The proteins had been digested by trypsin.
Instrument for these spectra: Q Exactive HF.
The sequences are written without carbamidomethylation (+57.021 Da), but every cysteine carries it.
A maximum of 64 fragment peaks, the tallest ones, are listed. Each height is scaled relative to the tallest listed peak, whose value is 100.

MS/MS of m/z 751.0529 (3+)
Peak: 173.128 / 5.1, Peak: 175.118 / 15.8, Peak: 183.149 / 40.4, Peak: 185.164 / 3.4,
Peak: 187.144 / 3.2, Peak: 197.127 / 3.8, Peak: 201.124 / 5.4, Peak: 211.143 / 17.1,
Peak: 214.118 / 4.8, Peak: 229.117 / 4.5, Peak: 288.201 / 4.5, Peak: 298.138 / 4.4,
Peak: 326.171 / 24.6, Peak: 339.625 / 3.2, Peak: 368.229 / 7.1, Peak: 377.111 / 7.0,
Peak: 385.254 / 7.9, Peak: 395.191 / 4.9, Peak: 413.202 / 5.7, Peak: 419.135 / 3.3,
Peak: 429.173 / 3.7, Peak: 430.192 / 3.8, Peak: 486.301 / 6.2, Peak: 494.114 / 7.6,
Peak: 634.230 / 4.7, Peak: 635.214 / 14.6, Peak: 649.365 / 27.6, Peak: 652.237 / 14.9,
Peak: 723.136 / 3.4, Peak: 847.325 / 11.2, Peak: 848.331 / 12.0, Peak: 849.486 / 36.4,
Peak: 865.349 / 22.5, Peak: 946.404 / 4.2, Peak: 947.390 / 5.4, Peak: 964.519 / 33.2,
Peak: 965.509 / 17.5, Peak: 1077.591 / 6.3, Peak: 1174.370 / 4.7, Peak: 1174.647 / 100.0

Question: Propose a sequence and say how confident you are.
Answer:
1) QFCTDVNVLPIDSIYTPIR [confident, 99%]

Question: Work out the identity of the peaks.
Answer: y10 (1174.647), internal-LP-CO (183.149), y7 (849.486), y5 (649.365), internal-PID (326.171), b7 (865.349), internal-LP (211.143), y1 (175.118), b5 (652.237), b5-NH3 (635.214), b7-NH3 (848.331), y3 (385.254), y3-NH3 (368.229), internal-CTD (377.111), y9 (1077.591), y4 (486.301), internal-PIDS (413.202), internal-SI (201.124), b8-NH3 (947.390), internal-SI-CO (173.128), internal-VN (214.118), b5-H2O (634.230), internal-ID (229.117), y2 (288.201), b8-H2O (946.404), internal-TDVN (430.192), b3-NH3 (419.135)

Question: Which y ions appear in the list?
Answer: y1, y2, y3, y4, y5, y7, y9 and y10.

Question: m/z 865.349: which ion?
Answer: The peak at m/z 865.349 belongs to b7, i.e. the first 7 residues (QFCTDVN), charge 1+.

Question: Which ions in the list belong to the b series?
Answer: b5 and b7.